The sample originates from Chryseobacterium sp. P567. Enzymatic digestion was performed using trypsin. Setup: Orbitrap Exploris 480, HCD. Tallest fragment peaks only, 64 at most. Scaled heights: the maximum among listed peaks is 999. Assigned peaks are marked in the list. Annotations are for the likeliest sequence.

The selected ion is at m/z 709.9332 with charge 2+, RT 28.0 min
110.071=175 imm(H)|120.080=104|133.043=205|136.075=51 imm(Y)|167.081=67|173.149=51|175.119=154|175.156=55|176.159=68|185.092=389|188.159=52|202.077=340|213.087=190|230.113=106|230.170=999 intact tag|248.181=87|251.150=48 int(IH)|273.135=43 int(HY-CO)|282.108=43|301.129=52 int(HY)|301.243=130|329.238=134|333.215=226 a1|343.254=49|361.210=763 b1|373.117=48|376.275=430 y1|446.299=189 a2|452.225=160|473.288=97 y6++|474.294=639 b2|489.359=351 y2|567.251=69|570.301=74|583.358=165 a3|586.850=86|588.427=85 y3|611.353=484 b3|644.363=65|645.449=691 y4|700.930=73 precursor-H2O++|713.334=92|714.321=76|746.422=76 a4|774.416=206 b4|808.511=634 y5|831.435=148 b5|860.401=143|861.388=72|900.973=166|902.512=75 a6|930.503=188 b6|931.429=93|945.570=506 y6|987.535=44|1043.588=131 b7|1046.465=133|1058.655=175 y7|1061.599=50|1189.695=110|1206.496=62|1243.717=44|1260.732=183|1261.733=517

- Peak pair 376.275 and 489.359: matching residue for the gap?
  Spacing 113.084 -> leucine or isoleucine (L/I), residue mass 113.084.

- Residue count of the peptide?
  8 amino acid residues.

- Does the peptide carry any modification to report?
  Yes, as follows: a TMT 6/10/11-plex tag on the N-terminus and a TMT 6/10/11-plex tag on K8.

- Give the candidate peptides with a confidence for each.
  {"[TMT6plex]-MIHYGVLK[TMT6plex]": "99%"}

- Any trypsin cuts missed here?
  No.